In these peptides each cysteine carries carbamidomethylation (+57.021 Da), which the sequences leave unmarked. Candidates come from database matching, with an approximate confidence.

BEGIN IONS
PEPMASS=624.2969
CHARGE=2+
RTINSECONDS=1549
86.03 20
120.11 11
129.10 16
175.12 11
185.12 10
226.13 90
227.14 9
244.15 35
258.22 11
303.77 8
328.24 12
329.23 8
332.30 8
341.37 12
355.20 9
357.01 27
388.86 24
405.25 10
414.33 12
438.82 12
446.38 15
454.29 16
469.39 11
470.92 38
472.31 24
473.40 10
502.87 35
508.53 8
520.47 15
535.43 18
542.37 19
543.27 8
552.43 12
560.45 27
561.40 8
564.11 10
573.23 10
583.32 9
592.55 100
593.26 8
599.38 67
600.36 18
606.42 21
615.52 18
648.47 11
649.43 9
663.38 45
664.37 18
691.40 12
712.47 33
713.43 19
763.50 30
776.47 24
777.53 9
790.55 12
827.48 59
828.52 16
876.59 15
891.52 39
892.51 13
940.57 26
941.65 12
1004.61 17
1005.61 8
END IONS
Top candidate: GSVLDIGHM(+15.99)M(+15.99)R
Reliability: 0.99
Other possibilities: none
Mods: oxidation on M9 and oxidation on M10 | Elemental formula: C50H86N16O17S2 | Theoretical neutral mass: 1246.5798 Da | Precursor mass error: -0.5 ppm | Intensity explained: 38% | Bond coverage: 8 of 10 | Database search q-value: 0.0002 | Protein: Uncharacterized protein (TGME49_245640, A0A125YPZ5) | Organism: Toxoplasma gondii | Neutral mass: 1246.579 Da
Fragment assignments: 226.13 = b_3-H2O, 663.38 = y_5, 891.52 = y_7, 244.15 = b_3, 502.87 = y_8^2+, 472.31 = b_5, 776.47 = y_6, 388.86 = y_6^2+, 606.42 = y_4, 615.52 = precursor-H2O^2+, 664.37 = y_5 isotope, 1004.61 = y_8, 454.29 = b_5-H2O, 446.38 = y_7^2+, 892.51 = y_7 isotope, 552.43 = y_9^2+, 175.12 = y_1, 469.39 = y_3, 473.40 = b_5 isotope, 777.53 = y_6 isotope, 1005.61 = y_8 isotope, 332.30 = y_5^2+

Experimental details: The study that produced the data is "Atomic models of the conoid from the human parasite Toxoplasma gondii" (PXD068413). Sample source (organism): Toxoplasma gondii. Peptides were produced with trypsin as the protease. Data acquired on Orbitrap Eclipse. Fragment m/z values are accurate only to about 0.5.